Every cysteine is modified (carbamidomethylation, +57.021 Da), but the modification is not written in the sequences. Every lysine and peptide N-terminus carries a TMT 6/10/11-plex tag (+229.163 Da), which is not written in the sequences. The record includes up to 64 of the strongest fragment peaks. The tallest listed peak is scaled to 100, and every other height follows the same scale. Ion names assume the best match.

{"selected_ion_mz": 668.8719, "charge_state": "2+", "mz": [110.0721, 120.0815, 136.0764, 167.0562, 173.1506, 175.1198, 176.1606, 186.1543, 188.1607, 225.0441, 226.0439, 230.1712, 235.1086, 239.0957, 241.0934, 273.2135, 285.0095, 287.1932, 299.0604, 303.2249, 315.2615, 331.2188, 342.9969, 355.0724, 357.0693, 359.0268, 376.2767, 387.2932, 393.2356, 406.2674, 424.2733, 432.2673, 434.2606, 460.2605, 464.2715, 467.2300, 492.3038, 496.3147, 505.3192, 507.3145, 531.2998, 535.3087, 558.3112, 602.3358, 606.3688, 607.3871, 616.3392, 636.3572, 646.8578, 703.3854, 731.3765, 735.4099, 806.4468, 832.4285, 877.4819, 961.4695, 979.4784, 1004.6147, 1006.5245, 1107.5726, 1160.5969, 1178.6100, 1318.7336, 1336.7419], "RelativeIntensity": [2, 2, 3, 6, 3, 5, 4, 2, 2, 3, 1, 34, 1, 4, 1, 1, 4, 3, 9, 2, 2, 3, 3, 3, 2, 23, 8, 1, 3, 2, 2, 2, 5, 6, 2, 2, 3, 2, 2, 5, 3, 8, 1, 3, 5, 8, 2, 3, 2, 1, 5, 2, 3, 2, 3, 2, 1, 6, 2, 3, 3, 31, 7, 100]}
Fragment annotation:
ion	m/z
prec	1336.7419
whole tag	230.1712
y1	376.2767
b2	460.2605
y3	606.3688
b5	731.3765
b1	331.2188
b3	531.2998
b4	602.3358
y6	877.4819
y5	806.4468
y7	1006.5245
y2	505.3192
y4	735.4099
b7	961.4695
a2	432.2673
a1	303.2249
b6	832.4285
a5	703.3854
Possible peptides:
#1 TEAAQ[Deamidated]TEK - probable, 90%
Modifications: deamidation on Q5; Calculated mass: 1335.7288 Da; Matched intensity: 49%; Cleavages seen: 7 of 7; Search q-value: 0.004; From protein: Small ribosomal subunit protein uS17 (rpsQ, Q0K628); Observed mass: 1335.729 Da; Order not fixed by the main ion series: none

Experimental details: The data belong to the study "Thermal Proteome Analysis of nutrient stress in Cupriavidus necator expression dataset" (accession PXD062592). The sample was taken from Cupriavidus necator H16. The sample: strain: H16; material: cells. The enzyme used for digestion was trypsin. Instrument of acquisition: Q Exactive. The peak lists were processed by MaxQuant, which moves fragments of known charge to their 1+ m/z.